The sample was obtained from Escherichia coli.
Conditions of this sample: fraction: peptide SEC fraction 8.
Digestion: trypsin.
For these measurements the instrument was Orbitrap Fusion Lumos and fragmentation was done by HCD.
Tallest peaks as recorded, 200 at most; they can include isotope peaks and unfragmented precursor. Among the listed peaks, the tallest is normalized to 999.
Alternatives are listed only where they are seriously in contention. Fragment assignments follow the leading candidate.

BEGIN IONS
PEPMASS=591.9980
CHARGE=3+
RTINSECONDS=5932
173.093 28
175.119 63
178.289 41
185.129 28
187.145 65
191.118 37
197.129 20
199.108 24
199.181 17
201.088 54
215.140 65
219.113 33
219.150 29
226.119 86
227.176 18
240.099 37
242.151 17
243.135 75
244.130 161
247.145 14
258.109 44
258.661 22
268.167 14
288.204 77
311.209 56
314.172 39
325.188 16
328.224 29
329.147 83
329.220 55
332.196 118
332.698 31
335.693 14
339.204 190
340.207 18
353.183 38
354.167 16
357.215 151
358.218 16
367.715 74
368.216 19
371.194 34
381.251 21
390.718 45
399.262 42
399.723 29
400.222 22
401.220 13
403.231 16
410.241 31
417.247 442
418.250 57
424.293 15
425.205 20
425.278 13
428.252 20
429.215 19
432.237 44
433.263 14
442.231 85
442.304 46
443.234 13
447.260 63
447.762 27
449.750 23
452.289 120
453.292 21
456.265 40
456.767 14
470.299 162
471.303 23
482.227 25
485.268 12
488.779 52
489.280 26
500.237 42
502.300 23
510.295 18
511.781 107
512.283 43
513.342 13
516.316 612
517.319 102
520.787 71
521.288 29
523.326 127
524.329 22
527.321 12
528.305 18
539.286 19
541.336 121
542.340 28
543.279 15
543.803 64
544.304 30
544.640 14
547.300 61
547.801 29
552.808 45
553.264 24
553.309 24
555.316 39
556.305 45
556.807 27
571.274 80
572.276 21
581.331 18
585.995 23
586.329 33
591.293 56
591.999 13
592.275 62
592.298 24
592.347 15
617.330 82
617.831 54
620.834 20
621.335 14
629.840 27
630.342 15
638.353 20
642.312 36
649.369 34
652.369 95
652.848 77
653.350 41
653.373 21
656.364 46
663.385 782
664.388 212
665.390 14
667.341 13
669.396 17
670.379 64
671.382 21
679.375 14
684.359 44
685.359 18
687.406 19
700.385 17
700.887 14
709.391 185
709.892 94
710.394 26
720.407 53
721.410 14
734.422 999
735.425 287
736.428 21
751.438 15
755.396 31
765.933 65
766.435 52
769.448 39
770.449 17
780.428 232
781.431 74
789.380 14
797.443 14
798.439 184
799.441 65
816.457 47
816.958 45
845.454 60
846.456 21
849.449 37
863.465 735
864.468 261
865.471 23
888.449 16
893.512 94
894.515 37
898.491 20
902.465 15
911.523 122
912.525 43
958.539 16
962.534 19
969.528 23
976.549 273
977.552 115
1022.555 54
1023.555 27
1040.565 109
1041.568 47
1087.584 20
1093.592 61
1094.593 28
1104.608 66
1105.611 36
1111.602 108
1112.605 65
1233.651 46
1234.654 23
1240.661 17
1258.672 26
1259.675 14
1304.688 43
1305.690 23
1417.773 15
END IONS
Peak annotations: -
First choice: none found
Measured neutral mass: 1772.972 Da